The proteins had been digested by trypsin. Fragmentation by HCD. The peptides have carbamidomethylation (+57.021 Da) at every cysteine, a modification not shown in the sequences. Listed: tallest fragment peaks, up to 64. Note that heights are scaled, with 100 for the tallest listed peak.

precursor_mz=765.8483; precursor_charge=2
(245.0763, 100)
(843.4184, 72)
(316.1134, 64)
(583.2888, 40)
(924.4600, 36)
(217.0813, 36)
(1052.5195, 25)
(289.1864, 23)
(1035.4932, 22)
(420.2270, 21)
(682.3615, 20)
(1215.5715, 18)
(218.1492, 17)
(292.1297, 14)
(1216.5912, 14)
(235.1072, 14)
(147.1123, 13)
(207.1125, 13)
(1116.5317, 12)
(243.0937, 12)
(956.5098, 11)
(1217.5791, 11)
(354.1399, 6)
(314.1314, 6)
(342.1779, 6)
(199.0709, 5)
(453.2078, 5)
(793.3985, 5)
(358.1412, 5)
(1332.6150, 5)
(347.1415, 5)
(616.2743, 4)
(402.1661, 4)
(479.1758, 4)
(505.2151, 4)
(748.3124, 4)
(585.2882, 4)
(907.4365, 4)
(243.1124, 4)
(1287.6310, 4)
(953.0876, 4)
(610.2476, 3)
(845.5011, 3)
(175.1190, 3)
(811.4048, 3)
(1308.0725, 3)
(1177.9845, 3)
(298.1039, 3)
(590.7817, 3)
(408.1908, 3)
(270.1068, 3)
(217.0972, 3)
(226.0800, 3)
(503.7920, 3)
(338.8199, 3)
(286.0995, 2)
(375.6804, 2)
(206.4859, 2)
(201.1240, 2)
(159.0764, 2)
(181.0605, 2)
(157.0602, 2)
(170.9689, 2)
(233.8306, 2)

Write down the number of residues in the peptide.
Peptide length = 13 residues.

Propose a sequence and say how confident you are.
DEAYQNQVYMAAK
ID confidence: 99%

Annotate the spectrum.
147.1123 is y1; 218.1492 is y2; 289.1864 is y3; 420.2270 is y4; 583.2888 is y5; 682.3615 is y6; 924.4600 is y8; 1052.5195 is y9; 1215.5715 is y10; 245.0763 is b2; 316.1134 is b3; 479.1758 is b4; 201.1240 is y2-NH3; 907.4365 is y8-NH3; 1035.4932 is y9-NH3; 298.1039 is b3-H2O; 217.0813 is a2; 207.1125 is int AY-CO; 235.1072 is int AY; 292.1297 is int YQ; 342.1779 is int NQV

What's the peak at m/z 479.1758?
You are looking at b4 at m/z 479.1758, which corresponds to the first 4 residues (DEAY), charge 1+.

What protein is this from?
Small ribosomal subunit protein uS4B (rpsD2, Q6MIP0, Bdellovibrio bacteriovorus), residues 146 to 158.

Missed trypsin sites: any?
None present.

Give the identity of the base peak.
That peak, m/z 245.0763, is b2: the first 2 residues (DE), charge 1+.